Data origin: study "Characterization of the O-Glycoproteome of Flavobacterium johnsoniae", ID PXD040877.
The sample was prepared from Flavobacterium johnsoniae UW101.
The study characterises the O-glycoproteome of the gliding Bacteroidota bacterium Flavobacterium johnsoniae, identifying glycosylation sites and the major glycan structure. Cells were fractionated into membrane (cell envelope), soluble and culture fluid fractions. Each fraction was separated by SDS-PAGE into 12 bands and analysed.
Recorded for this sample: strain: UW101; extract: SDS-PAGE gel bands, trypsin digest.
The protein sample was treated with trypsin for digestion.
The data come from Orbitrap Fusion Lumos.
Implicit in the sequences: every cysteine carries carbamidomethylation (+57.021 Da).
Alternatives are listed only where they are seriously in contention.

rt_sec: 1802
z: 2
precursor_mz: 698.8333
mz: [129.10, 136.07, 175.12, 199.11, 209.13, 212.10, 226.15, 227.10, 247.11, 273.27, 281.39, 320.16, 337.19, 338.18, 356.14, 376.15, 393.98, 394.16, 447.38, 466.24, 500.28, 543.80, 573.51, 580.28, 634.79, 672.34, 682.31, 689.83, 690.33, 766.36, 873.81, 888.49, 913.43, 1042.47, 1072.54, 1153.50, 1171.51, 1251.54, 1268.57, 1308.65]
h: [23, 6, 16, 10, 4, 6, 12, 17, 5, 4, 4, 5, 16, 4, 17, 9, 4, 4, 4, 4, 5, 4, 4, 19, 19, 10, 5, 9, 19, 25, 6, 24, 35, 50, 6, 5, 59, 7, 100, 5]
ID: KPEEFWNQYR (confidence 0.99)
Modified residues: none
Precursor mass error: -3.7 ppm
Share of listed intensity explained: 77%
Backbone bonds with an ion: 9 of 9
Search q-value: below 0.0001
Source protein: Carboxypeptidase-like regulatory domain-containing protein (Fjoh_0576, A5FMF7)
Taxon: Flavobacterium johnsoniae
Matched peaks: 1268.57 y9; 1171.51 y8; 1042.47 y7; 913.43 y6; 766.36 y5; 580.28 y4; 634.79 y9++; 690.33 parent-NH3++; 356.14 int PEE; 227.10 int PE; 175.12 y1; 337.19 b3-H2O; 226.15 b2; 199.11 int PE-CO; 689.83 parent-H2O++; 1251.54 y9-NH3; 136.07 immonium Y; 1153.50 y8-H2O; 338.18 y2; 209.13 b2-NH3; 466.24 y3